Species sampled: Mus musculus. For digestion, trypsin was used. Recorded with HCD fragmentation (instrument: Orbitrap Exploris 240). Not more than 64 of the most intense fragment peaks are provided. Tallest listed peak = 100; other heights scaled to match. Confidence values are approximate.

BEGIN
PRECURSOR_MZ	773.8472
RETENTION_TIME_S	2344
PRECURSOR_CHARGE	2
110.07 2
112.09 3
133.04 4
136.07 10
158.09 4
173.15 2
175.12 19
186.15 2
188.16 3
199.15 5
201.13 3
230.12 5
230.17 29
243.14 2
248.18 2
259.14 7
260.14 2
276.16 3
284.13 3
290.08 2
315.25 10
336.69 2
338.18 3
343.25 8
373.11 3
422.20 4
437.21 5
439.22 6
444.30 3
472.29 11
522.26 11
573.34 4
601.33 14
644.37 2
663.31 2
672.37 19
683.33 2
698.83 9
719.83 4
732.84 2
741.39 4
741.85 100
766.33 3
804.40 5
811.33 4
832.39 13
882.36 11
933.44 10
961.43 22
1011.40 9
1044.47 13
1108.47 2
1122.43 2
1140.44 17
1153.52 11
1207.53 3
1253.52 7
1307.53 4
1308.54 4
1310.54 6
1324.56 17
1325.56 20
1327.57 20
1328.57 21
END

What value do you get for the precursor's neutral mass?
1545.680 Da, obtained as 2 × (m/z − 1.00728).

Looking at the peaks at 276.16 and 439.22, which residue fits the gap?
That is a gap of 163.06, so it matches tyrosine (Y) (residue mass 163.06).

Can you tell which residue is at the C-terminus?
It is arginine (R).

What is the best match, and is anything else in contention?
[TMT6plex]-IEEAC[Carbamidomethyl]EM[Oxidation]YTR 99%

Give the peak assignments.
112.09 = imm R-NH3; 133.04 = imm C(cam); 136.07 = imm Y; 158.09 = y1-NH3; 175.12 = y1; 230.17 = tag ion; 259.14 = y2-NH3; 276.16 = y2; 315.25 = a1; 343.25 = b1; 422.20 = y3-NH3; 439.22 = y3; 444.30 = a2; 472.29 = b2; 522.26 = y4-CH4SO; 573.34 = a3; 601.33 = b3; 644.37 = a4; 672.37 = b4; 741.85 = precursor-CH4SO++; 804.40 = a5; 811.33 = y6-CH4SO; 832.39 = b5; 882.36 = y7-CH4SO; 933.44 = a6; 961.43 = b6; 1011.40 = y8-CH4SO; 1044.47 = b7-CH4SO; 1108.47 = b7; 1140.44 = y9-CH4SO; 1207.53 = b8-CH4SO; 1253.52 = b8-H2O

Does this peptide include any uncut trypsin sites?
None present.

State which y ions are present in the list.
y1, y2 and y3.

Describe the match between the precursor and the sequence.
That is an error of -13.4 ppm, since the calculated m/z is 773.8576.